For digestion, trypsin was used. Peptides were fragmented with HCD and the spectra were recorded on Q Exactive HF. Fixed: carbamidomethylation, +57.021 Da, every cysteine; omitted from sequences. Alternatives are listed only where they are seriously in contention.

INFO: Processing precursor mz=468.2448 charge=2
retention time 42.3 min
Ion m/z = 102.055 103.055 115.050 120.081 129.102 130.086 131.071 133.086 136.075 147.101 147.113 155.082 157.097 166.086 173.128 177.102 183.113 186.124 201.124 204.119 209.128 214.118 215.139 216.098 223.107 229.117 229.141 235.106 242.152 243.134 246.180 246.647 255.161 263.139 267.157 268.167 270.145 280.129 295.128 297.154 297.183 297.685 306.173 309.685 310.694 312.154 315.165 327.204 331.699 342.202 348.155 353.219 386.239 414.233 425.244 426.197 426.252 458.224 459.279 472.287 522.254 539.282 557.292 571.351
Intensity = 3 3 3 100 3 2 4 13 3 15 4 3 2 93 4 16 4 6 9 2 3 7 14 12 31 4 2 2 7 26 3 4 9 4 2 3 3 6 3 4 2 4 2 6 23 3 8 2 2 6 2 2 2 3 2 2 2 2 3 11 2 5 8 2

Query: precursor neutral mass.
(m/z − 1.00728) × 2 = 934.475 Da.

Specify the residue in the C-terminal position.
F, phenylalanine.

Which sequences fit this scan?
1. LEVTNVGGF (confident)

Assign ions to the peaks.
| m/z | ion |
|---|---|
| 166.086 | y1 |
| 223.107 | y2 |
| 280.129 | y3 |
| 243.134 | b2 |
| 342.202 | b3 |
| 557.292 | b5 |
| 425.244 | b4-H2O |
| 539.282 | b5-H2O |
| 215.139 | a2 |
| 115.050 | internal GG |
| 129.102 | internal VG-CO |
| 157.097 | internal VG |
| 173.128 | internal VT-CO |
| 183.113 | internal VT-H2O |
| 186.124 | internal NV-CO |
| 201.124 | internal VT |
| 214.118 | internal NV |
| 216.098 | internal TN |
| 229.117 | internal EV |
| 297.154 | internal VTN-H2O |
| 315.165 | internal VTN |
| 414.233 | internal VTNV |
| 102.055 | imm. E |
| 120.081 | imm. F |

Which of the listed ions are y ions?
y1, y2 and y3.